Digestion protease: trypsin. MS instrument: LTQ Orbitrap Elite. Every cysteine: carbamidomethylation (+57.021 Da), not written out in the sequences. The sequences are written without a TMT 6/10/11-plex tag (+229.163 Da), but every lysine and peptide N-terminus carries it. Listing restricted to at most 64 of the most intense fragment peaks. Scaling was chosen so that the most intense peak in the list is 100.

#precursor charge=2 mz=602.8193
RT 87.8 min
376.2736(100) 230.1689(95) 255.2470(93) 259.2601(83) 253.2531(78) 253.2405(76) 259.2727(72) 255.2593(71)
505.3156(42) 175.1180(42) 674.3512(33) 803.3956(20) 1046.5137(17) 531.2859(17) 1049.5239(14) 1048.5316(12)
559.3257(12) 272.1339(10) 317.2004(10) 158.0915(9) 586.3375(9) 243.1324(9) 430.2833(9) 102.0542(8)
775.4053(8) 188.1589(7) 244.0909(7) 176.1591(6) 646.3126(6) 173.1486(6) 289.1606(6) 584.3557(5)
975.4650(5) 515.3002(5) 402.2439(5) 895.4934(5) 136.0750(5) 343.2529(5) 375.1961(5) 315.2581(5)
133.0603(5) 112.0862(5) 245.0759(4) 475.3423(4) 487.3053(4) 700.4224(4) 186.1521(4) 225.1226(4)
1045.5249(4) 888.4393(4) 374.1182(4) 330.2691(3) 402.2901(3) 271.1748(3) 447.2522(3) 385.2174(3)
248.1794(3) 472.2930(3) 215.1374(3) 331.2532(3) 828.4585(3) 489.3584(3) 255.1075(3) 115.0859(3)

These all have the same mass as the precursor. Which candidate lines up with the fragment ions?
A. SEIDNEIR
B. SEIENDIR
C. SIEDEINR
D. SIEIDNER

Best fit: C
Ion types: b and y; matched: 7 for A, 5 for B, 11 for C and 6 for D.

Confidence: confident
Fragment assignments:
  102.05 E immonium
  112.09 R-17 immonium
  158.09 y1-17
  175.12 y1
  230.17 intact tag
  272.13 y2-17
  289.16 y2
  317.20 b1
  385.22 y3-17
  402.24 y3
  402.29 a2
  430.28 b2
  531.29 y4
  559.33 b3
  646.31 y5
  674.35 b4
  803.40 b5
  888.44 y7